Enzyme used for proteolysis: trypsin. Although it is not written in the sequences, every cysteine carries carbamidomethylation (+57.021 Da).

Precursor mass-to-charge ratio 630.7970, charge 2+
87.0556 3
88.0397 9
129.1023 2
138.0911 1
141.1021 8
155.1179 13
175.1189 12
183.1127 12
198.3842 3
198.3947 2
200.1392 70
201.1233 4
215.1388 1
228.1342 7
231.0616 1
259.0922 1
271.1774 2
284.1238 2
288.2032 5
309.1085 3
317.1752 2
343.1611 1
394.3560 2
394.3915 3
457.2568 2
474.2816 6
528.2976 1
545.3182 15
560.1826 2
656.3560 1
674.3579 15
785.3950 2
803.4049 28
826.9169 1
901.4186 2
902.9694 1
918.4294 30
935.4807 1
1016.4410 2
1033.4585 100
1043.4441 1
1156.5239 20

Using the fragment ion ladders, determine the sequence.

Converting the precursor at m/z 630.7970 (2+) to neutral mass gives 1259.579 Da.

y ions in order from the C-terminus, measured from water plus a proton (19.018):
y1 175.1189: +156.1011 = R
y2 288.2032: +113.0843 = L/I
y3 474.2816: +186.0784 = W
y4 545.3182: +71.0366 = A
y5 674.3579: +129.0397 = E
y6 803.4049: +129.0470 = E
y7 918.4294: +115.0245 = D
y8 1033.4585: +115.0291 = D
Taking the last y ion from MH+ leaves 227.13 = maybe A + R, or L/I + N, or Q + V; order not shown

b ions: N-terminus first, starting mass one proton (1.007):
b2 228.1342: +227.1269 = maybe A + R, or L/I + N, or Q + V; order not shown
b3 343.1611: +115.0269 = D

These singly charged ions give only part of the sequence: [227.1269]DDEEAWLR. Any L could be I.

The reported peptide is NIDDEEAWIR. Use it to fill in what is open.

The gap of 227.1269 is NI, calculated 227.127.
Whole peptide: calculated 1259.578 Da, measured 1259.579.

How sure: confident, 99%
Marked peaks: y1 175.1189 | y2 288.2032 | y3 474.2816 | y4 545.3182 | y5 674.3579 | y6 803.4049 | y7 918.4294 | y8 1033.4585 | b2 228.1342 | b3 343.1611 | y2-17 271.1774 | y3-17 457.2568 | y4-17 528.2976 | y5-18 656.3560 | y6-18 785.3950 | y8-17 1016.4410 | a1 87.0556 | a2 200.1392 | internal DD 231.0616 | internal EE 259.0922 | imm. D 88.0397